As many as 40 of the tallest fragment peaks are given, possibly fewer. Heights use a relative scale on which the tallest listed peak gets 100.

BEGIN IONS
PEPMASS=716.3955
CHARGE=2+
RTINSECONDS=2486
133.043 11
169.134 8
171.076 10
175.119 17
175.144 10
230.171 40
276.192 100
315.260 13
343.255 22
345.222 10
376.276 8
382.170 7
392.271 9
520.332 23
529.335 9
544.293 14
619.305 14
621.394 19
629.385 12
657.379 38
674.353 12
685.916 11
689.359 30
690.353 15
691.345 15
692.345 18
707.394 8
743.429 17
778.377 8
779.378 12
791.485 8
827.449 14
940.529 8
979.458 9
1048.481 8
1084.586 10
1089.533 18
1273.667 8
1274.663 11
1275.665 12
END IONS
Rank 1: (+229.16)-IWVDGTGEGLR [near certain]
Calculated monoisotopic mass: 1430.7721 Da
Precursor error: +3.1 ppm
Explained intensity: 28%
Bonds covered: 5 of 10
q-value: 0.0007
Neutral mass: 1430.776 Da
Specificity: one end was not made by the enzyme
Order not fixed by the main ion series: V3-D4, G5-E8, G9-L10
Fragment matches: 230.171: whole tag; 689.359: y7; 343.255: b1; 1089.533: y10; 743.429: b4; 175.119: y1; 315.260: a1; 345.222: y3; 529.335: b2; 707.394: parent-H2O++

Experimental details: organism=Rattus norvegicus. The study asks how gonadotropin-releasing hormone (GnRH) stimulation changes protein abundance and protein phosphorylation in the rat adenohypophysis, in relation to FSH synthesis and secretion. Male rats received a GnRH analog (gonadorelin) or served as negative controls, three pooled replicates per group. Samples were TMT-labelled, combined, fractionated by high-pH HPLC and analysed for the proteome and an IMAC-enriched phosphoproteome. Recorded for this sample: material: adenohypophysis; multiplexed conditions: negative control and GnRH (gonadorelin) treated. Digested with trypsin. The peptide ions were fragmented by HCD; the mass spectrometer was Q Exactive HF.